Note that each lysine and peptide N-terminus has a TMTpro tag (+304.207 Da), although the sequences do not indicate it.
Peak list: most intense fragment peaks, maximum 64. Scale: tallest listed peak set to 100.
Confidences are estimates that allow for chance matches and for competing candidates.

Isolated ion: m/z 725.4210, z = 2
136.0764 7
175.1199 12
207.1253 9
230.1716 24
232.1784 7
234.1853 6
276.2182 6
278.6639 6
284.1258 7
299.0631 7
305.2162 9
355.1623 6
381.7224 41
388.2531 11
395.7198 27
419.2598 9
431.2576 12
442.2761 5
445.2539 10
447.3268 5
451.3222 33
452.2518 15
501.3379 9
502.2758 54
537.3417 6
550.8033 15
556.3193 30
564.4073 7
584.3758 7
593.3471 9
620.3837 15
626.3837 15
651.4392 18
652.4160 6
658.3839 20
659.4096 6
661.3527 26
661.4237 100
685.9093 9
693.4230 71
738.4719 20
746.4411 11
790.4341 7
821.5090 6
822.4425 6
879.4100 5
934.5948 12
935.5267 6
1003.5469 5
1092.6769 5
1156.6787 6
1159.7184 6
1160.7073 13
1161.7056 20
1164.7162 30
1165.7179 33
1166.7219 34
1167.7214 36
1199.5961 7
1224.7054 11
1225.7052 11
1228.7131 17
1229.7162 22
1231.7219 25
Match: M(+15.99)LM(+15.99)SSIK [0.90]
Chemical formula: C50[13C]14H114N10[15N]4O18S2 | Bonds covered: 5 of 6 | From protein: Inositol monophosphatase 1 (Impa1, O55023)
Interpreted peaks:
136.0764 7 unassigned
175.1199 12 unassigned
207.1253 9 unassigned
230.1716 24 unassigned
232.1784 7 unassigned
234.1853 6 unassigned
276.2182 6 unassigned
278.6639 6 unassigned
284.1258 7 unassigned
299.0631 7 unassigned
305.2162 9 whole tag
355.1623 6 unassigned
381.7224 41 unassigned
388.2531 11 unassigned
395.7198 27 unassigned
419.2598 9 unassigned
431.2576 12 unassigned
442.2761 5 unassigned
445.2539 10 unassigned
447.3268 5 unassigned
451.3222 33 y1
452.2518 15 b1
501.3379 9 b2-CH4SO
502.2758 54 unassigned
537.3417 6 a2
550.8033 15 unassigned
556.3193 30 unassigned
564.4073 7 y2
584.3758 7 unassigned
593.3471 9 unassigned
620.3837 15 unassigned
626.3837 15 unassigned
651.4392 18 y3
652.4160 6 unassigned
658.3839 20 unassigned
659.4096 6 unassigned
661.3527 26 unassigned
661.4237 100 unassigned
685.9093 9 unassigned
693.4230 71 precursor-CH4SO 2+
738.4719 20 y4
746.4411 11 unassigned
790.4341 7 unassigned
821.5090 6 y5-CH4SO
822.4425 6 b5-CH4SO
879.4100 5 unassigned
934.5948 12 y6-CH4SO
935.5267 6 b6-CH4SO
1003.5469 5 unassigned
1092.6769 5 unassigned
1156.6787 6 unassigned
1159.7184 6 unassigned
1160.7073 13 unassigned
1161.7056 20 unassigned
1164.7162 30 unassigned
1165.7179 33 unassigned
1166.7219 34 unassigned
1167.7214 36 unassigned
1199.5961 7 unassigned
1224.7054 11 unassigned
1225.7052 11 unassigned
1228.7131 17 unassigned
1229.7162 22 unassigned
1231.7219 25 unassigned

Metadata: The analysed material came from Mus musculus. Protein cleavage by trypsin. Precursors were fragmented using HCD; instrument: Orbitrap Exploris 480.